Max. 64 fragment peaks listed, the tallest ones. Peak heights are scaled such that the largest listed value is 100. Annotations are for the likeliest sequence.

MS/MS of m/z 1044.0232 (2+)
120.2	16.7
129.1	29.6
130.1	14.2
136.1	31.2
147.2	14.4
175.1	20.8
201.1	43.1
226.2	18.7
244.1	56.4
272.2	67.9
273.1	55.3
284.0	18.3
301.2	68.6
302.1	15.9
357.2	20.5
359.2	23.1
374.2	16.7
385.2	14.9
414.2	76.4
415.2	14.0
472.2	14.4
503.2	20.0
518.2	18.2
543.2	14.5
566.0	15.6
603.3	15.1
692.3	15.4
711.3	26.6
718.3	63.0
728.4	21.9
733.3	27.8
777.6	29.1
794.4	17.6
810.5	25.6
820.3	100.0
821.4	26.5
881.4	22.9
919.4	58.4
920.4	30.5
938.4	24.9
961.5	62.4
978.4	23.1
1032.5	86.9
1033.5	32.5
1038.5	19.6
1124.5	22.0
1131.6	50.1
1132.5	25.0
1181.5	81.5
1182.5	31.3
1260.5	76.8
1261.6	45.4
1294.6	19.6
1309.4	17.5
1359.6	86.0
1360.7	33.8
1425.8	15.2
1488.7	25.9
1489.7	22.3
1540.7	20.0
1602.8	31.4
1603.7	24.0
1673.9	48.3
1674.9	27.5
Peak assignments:
ion	m/z
y1 +R	175.1
y3 +AQ	374.2
y4 +E	503.2
y6 +TE	733.3
y7 +S	820.3
y8 +V	919.4
y9 +L	1032.5
y10 +V	1131.6
y11 +E	1260.5
y12 +V	1359.6
y13 +E	1488.7
y14 +N	1602.8
y15 +A	1673.9
b2 +NW	301.2
b3 +L	414.2
b6 +ANE	728.4
y3-NH3	357.2
b2-NH3	284.0
b6-NH3	711.3
b7-NH3	810.5
b8-H2O	938.4
b9-NH3	1038.5
b3 iso1	415.2
y7 iso1	821.4
y8 iso1	920.4
y9 iso1	1033.5
y10 iso1	1132.5
y11 iso1	1261.6
y12 iso1	1360.7
y13 iso1	1489.7
y14 iso1	1603.7
y15 iso1	1674.9
Best candidate: NWLANEVEVLVSTEEAQR
Match confidence: firm
Molecular formula: C90H143N25O32
Matched intensity: 57%
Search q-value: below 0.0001
Order not shown by the fragments: N1-W2, T13-E14, A16-Q17

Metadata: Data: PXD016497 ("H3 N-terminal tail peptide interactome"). Sample origin: Xenopus laevis. Conditions of this sample: material: egg extract; extract: biotinylated H3.3 N-terminal tail peptide pull-down, streptavidin beads. The protease here was trypsin. Fragmentation by HCD; spectra measured on Orbitrap Fusion. Expect fragment mass errors of up to 0.5 m/z.